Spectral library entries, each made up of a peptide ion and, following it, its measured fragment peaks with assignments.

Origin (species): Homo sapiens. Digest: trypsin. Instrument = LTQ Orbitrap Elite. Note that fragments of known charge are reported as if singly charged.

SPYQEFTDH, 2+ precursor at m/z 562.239
110.0712 196 <immonium H>
129.1026 166
133.0437 102
136.0756 800 <immonium Y>
146.2013 119
156.0770 265 <y1>
157.0977 248 <a2>
178.0530 149
185.0925 212 <b2>
234.0239 114
249.1602 265
260.0424 126
277.1529 107
289.1606 203
296.8293 93
322.4306 99
330.1479 109 <b3-H2O>
334.0194 98
350.0534 639
351.0526 999
372.1541 127 <y3>
388.0817 88
388.2298 364
390.1089 112
393.0586 339
394.0579 618
440.7162 149
498.2313 106
501.3109 289
507.4435 97
519.2234 185 <y4>
588.3472 465
648.2620 142 <y5>
704.8466 135
759.3049 176 <y6-NH3>
776.3193 101 <y6>
939.3835 223 <y7>
Chance of being right: 99%

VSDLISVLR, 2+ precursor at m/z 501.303
159.1126 461 <a2>
175.1191 174 <y1>
187.1082 256 <b2>
199.1819 107
201.1212 116 <internal IS>
284.1243 295 <b3-H2O>
302.1334 462 <b3>
387.2206 89 <a4>
387.2765 102 <y3>
415.2181 168 <b4>
441.1886 79
474.3036 999 <y4>
587.3834 954 <y5>
700.4765 334 <y6>
815.4960 991 <y7>
902.5273 650 <y8>
903.5433 251
Chance of being right: 99%

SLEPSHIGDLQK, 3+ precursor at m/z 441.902
110.0715 47 <immonium H>
119.0819 12
121.3818 12
128.1071 40
129.0662 15
129.1018 89 <y1-H2O>
130.0867 51 <y1-NH3>
136.0759 20
147.1127 124 <y1>
173.1284 999 <a2>
181.0980 18
185.0935 18 <internal PS>
199.1080 26
201.0882 16
201.1231 202 <b2>
203.9277 13
209.0927 12
215.1393 34 <internal LE-CO>
221.0882 13
225.0977 21 <internal SH>
240.1355 28
242.1508 15 <internal LQ>
243.1348 35 <internal LE>
257.1615 24 <y2-H2O>
258.1453 35 <y2-NH3>
275.1713 12 <y2>
304.1416 21 <internal PSH-H2O>
307.9334 16
322.1510 29 <internal PSH>
341.1452 14
388.2564 92 <y3>
405.1879 35
407.2369 12
409.2100 14 <b4-H2O>
432.7003 18
433.1853 67
436.2357 12
439.2329 46
454.2332 16
518.2766 24
546.2701 30
560.3035 169 <y5>
563.3067 19
607.2861 23 <internal PSHIGD>
673.3857 109 <y6>
682.3625 16
718.3155 113
720.3542 16
810.4471 144 <y7>
810.4604 20
831.4014 41
848.4203 20
897.4797 154 <y8>
959.4598 19
960.4477 26
976.5168 35 <y9-H2O>
978.4723 16
994.5226 16
994.5309 431 <y9>
1087.5392 72
1105.5626 731 <y10-H2O>
1123.5768 93 <y10>
1178.8906 14
1191.6478 14
Chance of being right: 99%